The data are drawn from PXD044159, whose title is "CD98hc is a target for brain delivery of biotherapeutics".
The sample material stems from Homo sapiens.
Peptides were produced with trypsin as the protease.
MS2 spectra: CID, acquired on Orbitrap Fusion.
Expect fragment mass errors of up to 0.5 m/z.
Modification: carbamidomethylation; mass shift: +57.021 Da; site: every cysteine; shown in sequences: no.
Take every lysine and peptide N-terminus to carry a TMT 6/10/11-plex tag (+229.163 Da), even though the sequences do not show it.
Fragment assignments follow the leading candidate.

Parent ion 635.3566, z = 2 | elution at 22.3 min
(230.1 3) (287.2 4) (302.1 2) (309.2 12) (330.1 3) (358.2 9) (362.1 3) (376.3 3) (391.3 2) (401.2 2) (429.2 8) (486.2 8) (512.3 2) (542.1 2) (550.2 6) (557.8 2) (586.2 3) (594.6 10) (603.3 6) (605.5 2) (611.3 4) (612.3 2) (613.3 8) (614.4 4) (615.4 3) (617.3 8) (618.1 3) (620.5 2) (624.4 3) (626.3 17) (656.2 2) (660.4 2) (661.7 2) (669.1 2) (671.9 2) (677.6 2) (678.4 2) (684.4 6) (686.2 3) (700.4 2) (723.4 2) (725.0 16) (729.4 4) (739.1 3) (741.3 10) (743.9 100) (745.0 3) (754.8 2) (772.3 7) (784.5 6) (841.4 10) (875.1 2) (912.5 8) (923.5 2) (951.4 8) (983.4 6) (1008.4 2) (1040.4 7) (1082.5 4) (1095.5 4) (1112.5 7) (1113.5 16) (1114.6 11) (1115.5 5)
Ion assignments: y6+ 586.2, y8+ +PT 784.5, y9+ +G 841.4, y10+ +A 912.5, y11+ +A 983.4, b1+ +G 287.2, b2+ +A 358.2, b3+ +A 429.2, b4+ +G 486.2, b6+ +PT 684.4, b7+ +G 741.3, b9+ +PI 951.4, b10+ +G 1008.4, b11+ +S 1095.5, a2+ 330.1, a3+ 401.2, a9+ 923.5, p-H2O++ 626.3
Top hit: GAAGPTGPIGSR
Certainty: confident
Mods: only the fixed ones; Theoretical neutral mass: 1268.7040 Da; Cleavages seen: 9 of 11; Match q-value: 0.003; Protein: Collagen alpha-2(I) chain (COL1A2, P08123); Observed mass: 1268.699 Da; Peptide ends: one end was not made by the enzyme; Order taken from the database: P5-T6, P8-I9